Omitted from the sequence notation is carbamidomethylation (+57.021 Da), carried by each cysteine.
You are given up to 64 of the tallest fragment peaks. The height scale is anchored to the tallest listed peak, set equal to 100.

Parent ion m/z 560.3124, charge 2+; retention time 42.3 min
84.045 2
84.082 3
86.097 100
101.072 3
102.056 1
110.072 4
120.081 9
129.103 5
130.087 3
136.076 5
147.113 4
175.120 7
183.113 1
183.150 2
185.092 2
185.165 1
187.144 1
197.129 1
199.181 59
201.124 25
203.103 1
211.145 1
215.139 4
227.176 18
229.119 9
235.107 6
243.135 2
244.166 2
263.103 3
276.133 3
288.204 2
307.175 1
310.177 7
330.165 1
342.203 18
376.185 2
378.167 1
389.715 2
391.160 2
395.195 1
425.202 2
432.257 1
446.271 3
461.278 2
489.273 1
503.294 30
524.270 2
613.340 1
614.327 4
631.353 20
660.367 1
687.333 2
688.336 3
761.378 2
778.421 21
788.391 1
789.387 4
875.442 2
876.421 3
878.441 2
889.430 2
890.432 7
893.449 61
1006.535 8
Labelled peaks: 84.05 imm. Q-NH3; 86.10 imm. L/I; 101.07 imm. Q; 120.08 imm. F; 175.12 y1+; 187.14 int(TL-CO); 197.13 int(TL-H2O); 199.18 a2+; 201.12 int(LD-CO); 215.14 int(TL); 227.18 b2+; 229.12 int(LD); 235.11 int(DF-CO); 263.10 int(DF); 276.13 int(FQ); 288.20 y2+; 307.18 y6-H2O++; 342.20 b3+; 376.19 int(LDF); 389.72 y7++; 391.16 int(DFQ); 446.27 y4+; 461.28 a4+; 489.27 b4+; 503.29 y5+; 613.34 y6-H2O+; 614.33 y6-NH3+; 631.35 y6+; 778.42 y7+; 875.44 y8-H2O+; 876.42 y8-NH3+; 893.45 y8+; 1006.54 y9+
Putative IDs:
1. LLDFQGGTLR, probability 99%
Error: +1.6 ppm
Matched intensity: 85%
Bonds covered: 8 of 9
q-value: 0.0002
Protein: Cytosol non-specific dipeptidase (pepD, A0A6L9JLP9)
Protein positions: 246-255
Taxon: Photorhabdus laumondii

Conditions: Species sampled: Photorhabdus laumondii. Digestion of the proteins employed trypsin. Source instrument: Q Exactive.